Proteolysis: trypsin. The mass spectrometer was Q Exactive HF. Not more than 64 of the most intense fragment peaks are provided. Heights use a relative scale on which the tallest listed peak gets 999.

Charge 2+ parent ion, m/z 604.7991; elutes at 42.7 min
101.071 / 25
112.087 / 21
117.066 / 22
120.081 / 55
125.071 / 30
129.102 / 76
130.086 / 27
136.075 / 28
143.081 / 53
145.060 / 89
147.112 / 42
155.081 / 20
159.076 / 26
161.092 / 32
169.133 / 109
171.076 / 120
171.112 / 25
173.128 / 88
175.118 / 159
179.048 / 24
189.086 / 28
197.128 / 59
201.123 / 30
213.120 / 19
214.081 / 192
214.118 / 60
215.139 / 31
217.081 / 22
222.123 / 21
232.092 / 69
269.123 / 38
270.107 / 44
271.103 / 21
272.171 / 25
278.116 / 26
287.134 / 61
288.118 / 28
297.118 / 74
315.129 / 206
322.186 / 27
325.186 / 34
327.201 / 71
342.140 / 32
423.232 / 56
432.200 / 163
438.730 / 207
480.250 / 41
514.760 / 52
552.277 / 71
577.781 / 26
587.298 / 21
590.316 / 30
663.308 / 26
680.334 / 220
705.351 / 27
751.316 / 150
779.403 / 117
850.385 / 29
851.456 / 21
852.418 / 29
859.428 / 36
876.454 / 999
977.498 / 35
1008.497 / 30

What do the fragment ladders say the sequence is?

Given a precursor m/z of 604.7991 and a charge of 2+, the neutral mass equals 1207.584 Da.

y ladder from the C-terminus, baseline water + proton = 19.018:
y1 175.118: +156.100 = R
y2 322.186: +147.068 = F
y3 423.232: +101.046 = T
y4 552.277: +129.045 = E
y5 680.334: +128.057 = Q
y6 779.403: +99.069 = V
y7 876.454: +97.051 = P
y8 977.498: +101.044 = T
Interval from the last y ion to the full peptide (MH+): 231.09 = an unresolved gap

Take a proton (1.007) as the start and read the b series from the N-terminus:
b2 145.060: +144.053 = a gap that fits G + S (order open)
b3 232.092: +87.032 = S

The steps fix {144.053}STPVQETFR, where a mass stands for residues that they leave open.

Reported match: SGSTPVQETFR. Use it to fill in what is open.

Gap 144.053 -> SG (144.053)
Calculated mass 1207.583 Da; observed 1207.584 Da.

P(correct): 99%
Fragment assignments:
101.071	imm. Q
112.087	imm. R-NH3
117.066	a2
120.081	imm. F
145.060	b2
161.092	int ST-CO
169.133	int PV-CO
171.076	int ST-H2O
175.118	y1
189.086	int ST
197.128	int PV
214.081	b3-H2O
232.092	b3
315.129	b4-H2O
322.186	y2
325.186	int PVQ
423.232	y3
438.730	y7^2
480.250	y8-H2O^2
552.277	y4
663.308	y5-NH3
680.334	y5
779.403	y6
859.428	y7-NH3
876.454	y7
977.498	y8